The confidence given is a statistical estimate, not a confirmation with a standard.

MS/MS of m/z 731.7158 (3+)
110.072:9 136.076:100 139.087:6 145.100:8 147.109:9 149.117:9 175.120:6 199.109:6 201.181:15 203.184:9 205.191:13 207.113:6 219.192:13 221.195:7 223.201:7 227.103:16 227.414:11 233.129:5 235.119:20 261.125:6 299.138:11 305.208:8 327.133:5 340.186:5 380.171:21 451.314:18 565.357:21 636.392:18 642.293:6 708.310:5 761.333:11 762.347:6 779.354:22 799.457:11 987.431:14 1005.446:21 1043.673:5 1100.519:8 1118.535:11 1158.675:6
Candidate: HPYFYAPELLYYANK[iTRAQ8plex] (99%)
Modifications: an iTRAQ 8-plex tag on K15
Calculated mass: 2192.1249 Da
Error: +0.3 ppm
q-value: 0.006
Fragment matches: 451.314 = y1; 565.357 = y2; 636.392 = y3; 799.457 = y4; 235.119 = b2; 708.310 = b5; 779.354 = b6; 1005.446 = b8; 1118.535 = b9; 380.171 = b3-H2O; 761.333 = b6-H2O; 987.431 = b8-H2O; 1100.519 = b9-H2O; 227.103 = PE internal; 299.138 = YY-CO internal; 327.133 = YY internal; 340.186 = PEL internal; 642.293 = PYFYA internal; 110.072 = imm H; 136.076 = imm Y; 305.208 = whole tag

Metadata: The sample comes from Capra hircus. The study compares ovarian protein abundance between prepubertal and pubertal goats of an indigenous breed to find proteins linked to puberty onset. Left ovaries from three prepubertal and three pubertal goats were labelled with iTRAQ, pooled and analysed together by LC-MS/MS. Sample details: strain: Anhui white goat; material: ovary; itraq mix: prepubertal and pubertal ovaries. Digestion of the proteins employed trypsin. Acquisition was done on Q Exactive HF.